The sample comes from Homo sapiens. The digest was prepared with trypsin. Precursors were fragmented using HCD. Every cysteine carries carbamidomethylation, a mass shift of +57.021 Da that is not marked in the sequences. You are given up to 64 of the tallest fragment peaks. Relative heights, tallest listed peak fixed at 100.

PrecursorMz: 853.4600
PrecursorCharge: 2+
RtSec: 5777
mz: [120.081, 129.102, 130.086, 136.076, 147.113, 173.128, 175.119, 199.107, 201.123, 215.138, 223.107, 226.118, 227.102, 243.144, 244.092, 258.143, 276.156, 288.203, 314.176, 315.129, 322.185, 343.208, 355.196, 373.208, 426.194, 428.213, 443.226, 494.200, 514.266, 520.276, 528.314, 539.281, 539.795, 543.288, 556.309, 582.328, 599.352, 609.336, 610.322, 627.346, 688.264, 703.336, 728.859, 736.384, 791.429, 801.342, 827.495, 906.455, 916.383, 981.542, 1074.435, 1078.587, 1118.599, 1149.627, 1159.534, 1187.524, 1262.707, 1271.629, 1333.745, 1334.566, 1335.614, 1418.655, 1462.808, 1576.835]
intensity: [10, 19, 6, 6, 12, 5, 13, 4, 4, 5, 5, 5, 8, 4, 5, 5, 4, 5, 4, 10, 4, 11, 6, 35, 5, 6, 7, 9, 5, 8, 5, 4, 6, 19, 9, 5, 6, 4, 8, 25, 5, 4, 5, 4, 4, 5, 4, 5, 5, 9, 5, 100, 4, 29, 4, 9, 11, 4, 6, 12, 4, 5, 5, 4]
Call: KNEALAPPLLDAEPAR selected as M+1 [0.90]
Calculated monoisotopic mass: 1703.9206 Da
Intensity explained: 56%
Cleavages seen: 10 of 15
From protein: Alpha-1,6-mannosyl-glycoprotein 2-beta-N-acetylglucosaminyltransferase (MGAT2, Q10469)
Protein positions: 33-48
Organism: Homo sapiens
Stretches of unproven order: P8-D11, A12-E13, P14-A15
Matched peaks: 175.12 (y1), 199.11 (EP-CO internal), 226.12 (b2-NH3), 227.10 (EP internal), 243.14 (b2), 244.09 (NE internal), 315.13 (NEA internal), 343.21 (y3), 426.19 (b4-NH3), 428.21 (NEAL internal), 443.23 (b4), 528.31 (a5), 539.28 (b5-NH3), 539.80 (y10 2+), 543.29 (y5), 556.31 (b5), 599.35 (a6), 609.34 (b6-H2O), 610.32 (b6-NH3), 627.35 (b6), 981.54 (y9), 1078.59 (y10), 1149.63 (y11), 1262.71 (y12), 1333.75 (y13), 1576.84 (y15)